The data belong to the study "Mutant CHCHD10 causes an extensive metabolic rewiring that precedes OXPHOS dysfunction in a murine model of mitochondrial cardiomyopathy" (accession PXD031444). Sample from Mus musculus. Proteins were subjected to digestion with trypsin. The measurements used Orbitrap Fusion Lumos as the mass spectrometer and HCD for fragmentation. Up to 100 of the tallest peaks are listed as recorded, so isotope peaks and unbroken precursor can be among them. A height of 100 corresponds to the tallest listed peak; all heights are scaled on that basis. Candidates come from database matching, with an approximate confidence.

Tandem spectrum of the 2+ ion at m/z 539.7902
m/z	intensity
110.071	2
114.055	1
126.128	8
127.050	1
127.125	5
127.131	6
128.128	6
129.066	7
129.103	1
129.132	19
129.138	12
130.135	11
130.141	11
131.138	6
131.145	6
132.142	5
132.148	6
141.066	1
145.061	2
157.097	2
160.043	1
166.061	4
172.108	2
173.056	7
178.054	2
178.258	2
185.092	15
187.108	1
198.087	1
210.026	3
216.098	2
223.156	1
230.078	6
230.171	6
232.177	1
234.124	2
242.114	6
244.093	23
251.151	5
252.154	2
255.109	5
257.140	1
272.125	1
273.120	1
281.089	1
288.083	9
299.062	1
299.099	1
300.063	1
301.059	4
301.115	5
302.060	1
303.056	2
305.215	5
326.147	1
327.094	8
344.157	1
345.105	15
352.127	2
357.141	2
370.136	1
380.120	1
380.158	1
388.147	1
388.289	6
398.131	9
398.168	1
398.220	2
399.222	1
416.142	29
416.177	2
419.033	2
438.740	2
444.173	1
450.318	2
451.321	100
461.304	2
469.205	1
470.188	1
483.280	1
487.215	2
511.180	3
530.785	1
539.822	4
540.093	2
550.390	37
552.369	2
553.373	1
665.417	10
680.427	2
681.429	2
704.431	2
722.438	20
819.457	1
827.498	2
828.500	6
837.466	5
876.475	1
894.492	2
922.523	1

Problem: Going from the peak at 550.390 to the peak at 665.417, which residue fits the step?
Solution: Gap 115.027: aspartate (D), residue mass 115.027.

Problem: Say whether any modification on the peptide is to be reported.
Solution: Yes. To report: acetylation on the N-terminus and a TMTpro tag on K8.

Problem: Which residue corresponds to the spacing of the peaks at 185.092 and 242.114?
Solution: Taking the difference yields 57.022, in agreement with glycine (G), residue mass 57.021.

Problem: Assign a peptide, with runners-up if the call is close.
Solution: (ac)-AAGDGDVK(tmtpro), firm

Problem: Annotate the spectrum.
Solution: 114.055 b1 | 126.128 reporter | 127.125 reporter | 127.131 reporter | 128.128 reporter | 129.066 internal-AG | 129.132 reporter | 129.138 reporter | 130.135 reporter | 130.141 reporter | 131.138 reporter | 131.145 reporter | 132.142 reporter | 132.148 reporter | 145.061 internal-GD-CO | 157.097 a2 | 173.056 internal-GD | 185.092 b2 | 230.078 internal-GDG | 242.114 b3 | 244.093 internal-AGD | 272.125 internal-GDV | 288.083 internal-DGD | 301.115 internal-AGDG | 305.215 whole tag | 345.105 internal-GDGD | 357.141 b4 | 438.740 y6-H2O++ | 451.321 y1 | 511.180 b6-H2O | 530.785 p-H2O++ | 550.390 y2 | 665.417 y3 | 704.431 y4-H2O | 722.438 y4 | 819.457 y5-H2O | 837.466 y5 | 876.475 y6-H2O | 894.492 y6

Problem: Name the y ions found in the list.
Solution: y1, y2, y3, y4, y5 and y6.

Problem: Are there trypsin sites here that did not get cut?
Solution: Missed cleavages: none.